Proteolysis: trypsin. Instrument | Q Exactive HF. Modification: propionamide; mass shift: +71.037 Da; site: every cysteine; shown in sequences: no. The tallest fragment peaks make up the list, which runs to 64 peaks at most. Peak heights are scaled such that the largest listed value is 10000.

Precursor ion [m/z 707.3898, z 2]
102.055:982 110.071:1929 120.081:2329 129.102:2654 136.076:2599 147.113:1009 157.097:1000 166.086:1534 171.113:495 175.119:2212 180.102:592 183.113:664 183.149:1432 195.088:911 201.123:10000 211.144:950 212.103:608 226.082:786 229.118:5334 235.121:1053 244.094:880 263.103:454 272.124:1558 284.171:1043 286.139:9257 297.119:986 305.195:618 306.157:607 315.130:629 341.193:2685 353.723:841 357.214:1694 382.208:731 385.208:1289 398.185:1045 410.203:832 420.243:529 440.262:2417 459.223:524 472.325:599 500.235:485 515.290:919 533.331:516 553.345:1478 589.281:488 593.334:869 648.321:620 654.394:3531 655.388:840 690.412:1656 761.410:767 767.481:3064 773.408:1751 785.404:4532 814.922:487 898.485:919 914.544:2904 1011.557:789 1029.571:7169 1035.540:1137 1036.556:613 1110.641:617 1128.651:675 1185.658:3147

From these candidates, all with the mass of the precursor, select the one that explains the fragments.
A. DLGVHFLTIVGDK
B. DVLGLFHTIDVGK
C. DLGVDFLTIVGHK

Answer: C
The number of matched b and y ions is 9 for A, 4 for B and 16 for C.

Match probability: 99%
Labelled peaks:
H immonium	110.071
F immonium	120.081
y1-18	129.102
y1	147.113
internal-GV	157.097
internal-LG	171.113
internal-GH	195.088
a2	201.123
b2	229.118
internal-DF	263.103
internal-GVD	272.124
y2	284.171
b3	286.139
y3	341.193
a4	357.214
b4	385.208
y4	440.262
b5	500.235
y9(2+)	515.290
y5	553.345
y11(2+)	593.334
y6	654.394
y7	767.481
y8	914.544
y9-18	1011.557
y9	1029.571
y11	1185.658